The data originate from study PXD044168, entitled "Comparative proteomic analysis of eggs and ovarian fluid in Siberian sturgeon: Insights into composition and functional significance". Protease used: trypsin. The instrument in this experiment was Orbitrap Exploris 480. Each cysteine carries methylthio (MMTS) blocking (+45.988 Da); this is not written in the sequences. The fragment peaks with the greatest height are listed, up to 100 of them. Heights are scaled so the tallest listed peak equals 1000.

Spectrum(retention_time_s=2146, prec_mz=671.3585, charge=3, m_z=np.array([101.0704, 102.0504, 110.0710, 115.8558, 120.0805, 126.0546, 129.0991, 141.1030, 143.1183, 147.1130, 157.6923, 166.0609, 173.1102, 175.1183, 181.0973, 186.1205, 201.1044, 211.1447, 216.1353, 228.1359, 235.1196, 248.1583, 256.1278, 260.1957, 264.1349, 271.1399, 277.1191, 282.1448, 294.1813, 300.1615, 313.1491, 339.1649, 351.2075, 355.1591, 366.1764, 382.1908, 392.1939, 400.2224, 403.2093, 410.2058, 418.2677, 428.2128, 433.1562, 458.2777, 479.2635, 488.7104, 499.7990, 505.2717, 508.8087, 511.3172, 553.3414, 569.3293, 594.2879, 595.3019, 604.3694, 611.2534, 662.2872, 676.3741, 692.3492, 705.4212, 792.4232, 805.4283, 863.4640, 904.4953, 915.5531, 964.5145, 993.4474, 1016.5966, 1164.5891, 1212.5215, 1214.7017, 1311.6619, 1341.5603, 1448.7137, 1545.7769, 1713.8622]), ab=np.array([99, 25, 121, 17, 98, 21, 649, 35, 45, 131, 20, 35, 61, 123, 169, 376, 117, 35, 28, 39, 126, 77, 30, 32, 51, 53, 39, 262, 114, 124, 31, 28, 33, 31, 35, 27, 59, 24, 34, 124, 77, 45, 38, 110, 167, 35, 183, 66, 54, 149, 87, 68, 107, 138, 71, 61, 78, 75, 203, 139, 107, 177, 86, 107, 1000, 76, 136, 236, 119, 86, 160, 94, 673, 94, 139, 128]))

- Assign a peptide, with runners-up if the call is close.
  IGKPAPHFEATAVVDGQFK (prob. 99%)

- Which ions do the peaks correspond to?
  101.07 → Q immonium
110.07 → H immonium
120.08 → F immonium
141.10 → b3-H2O++
143.12 → a2
147.11 → y1
294.18 → y2
351.21 → b7++
479.26 → y4
594.29 → y5
792.42 → y7
863.46 → y8
964.51 → y9
1164.59 → y11
1311.66 → y12
1448.71 → y13
1545.78 → y14
1713.86 → y16
Likely interfering peptide: GAPTTPLTSVAVTK, charge 2, m/z 671.88; its peaks: y4 418.27, b5 428.21, y6 604.37, y9 915.55, y10 1016.60, y12 1214.70